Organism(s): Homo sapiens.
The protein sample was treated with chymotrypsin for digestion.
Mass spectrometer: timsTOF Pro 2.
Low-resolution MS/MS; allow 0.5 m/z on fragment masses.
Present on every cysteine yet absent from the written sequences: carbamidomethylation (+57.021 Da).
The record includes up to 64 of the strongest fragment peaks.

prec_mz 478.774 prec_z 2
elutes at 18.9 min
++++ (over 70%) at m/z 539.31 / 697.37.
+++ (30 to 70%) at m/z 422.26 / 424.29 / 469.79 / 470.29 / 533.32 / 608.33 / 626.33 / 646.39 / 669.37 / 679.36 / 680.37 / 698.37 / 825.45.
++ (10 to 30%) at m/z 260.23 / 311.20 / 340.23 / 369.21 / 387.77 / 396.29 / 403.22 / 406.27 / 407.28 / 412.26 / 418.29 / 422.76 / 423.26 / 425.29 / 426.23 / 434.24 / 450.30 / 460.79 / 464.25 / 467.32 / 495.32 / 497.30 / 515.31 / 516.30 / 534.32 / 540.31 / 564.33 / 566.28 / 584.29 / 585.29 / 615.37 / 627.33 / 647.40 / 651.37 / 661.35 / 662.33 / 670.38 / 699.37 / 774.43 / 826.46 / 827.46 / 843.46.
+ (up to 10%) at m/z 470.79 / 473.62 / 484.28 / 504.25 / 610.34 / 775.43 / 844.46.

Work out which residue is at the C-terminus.
Leucine or isoleucine (L/I).

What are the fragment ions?
260.23 [y2 +KL], 418.29 [y4 +SA], 533.32 [y5 +D], 646.39 [y6 +L], 774.43 [y7 +K], 387.77 [y7++], 311.20 [b3 +(-17.03)-QAK], 424.29 [b4 +L], 539.31 [b5 +D], 626.33 [b6 +S], 697.37 [b7 +A], 825.45 [b8 +K], 515.31 [y5-H2O], 406.27 [b4-H2O], 608.33 [b6-H2O], 679.36 [b7-H2O], 469.79 [precursor-H2O++], 425.29 [b4 13C], 534.32 [y5 13C], 540.31 [b5 13C], 627.33 [b6 13C], 647.40 [y6 13C], 680.37 [b7-H2O 13C], 698.37 [b7 13C], 826.46 [b8 13C]

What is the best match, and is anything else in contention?
1) (-17.03)-QAKLDSAKL | near certain, 99%

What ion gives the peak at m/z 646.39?
m/z 646.39 is labelled y6, which refers to the last 6 residues (LDSAKL), charge 1+.

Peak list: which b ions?
b3, b4, b5, b6, b7 and b8.

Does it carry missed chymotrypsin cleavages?
Missed after L4; count 1.